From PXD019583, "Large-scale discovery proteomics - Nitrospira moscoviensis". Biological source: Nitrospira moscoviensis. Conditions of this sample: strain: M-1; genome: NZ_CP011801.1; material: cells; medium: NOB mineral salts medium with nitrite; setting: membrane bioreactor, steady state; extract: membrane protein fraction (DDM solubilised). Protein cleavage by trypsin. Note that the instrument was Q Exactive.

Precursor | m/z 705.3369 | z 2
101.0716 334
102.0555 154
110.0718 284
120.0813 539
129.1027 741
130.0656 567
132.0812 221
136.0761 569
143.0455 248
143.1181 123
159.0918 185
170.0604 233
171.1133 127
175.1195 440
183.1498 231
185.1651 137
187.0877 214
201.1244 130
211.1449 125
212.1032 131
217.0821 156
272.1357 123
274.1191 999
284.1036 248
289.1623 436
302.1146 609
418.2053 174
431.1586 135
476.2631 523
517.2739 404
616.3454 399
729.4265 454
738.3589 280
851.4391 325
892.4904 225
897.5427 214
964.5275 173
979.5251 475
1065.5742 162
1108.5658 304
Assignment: DWESYLVVENR
Reliability: probable
Other contenders: none
Modified residues: none
Chemical formula: C63H92N16O21
Theoretical neutral mass: 1408.6623 Da
Share of listed intensity explained: 50%
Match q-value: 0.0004
Protein match: Lipoprotein LPP20-like domain-containing protein (NITMOv2_3175, A0A0K2GFE9)
Position in protein: 83-93
Species: Nitrospira moscoviensis
Precursor neutral mass: 1408.659 Da
Order taken from the database: D1-W2
Peak annotations: {"175.1195": "y1", "289.1623": "y2", "418.2053": "y3", "517.2739": "y4", "616.3454": "y5", "729.4265": "y6", "892.4904": "y7", "979.5251": "y8", "1108.5658": "y9", "302.1146": "b2", "431.1586": "b3", "272.1357": "y2-17", "284.1036": "b2-18", "274.1191": "a2", "102.0555": "imm E", "136.0761": "imm Y", "159.0918": "imm W"}
Likely co-fragmented peptide: TDQTLLFDFGPR/2 at m/z 705.36, with b2 217.0821, y4 476.2631, y6 738.3589, y7 851.4391, y8 964.5275, y9 1065.5742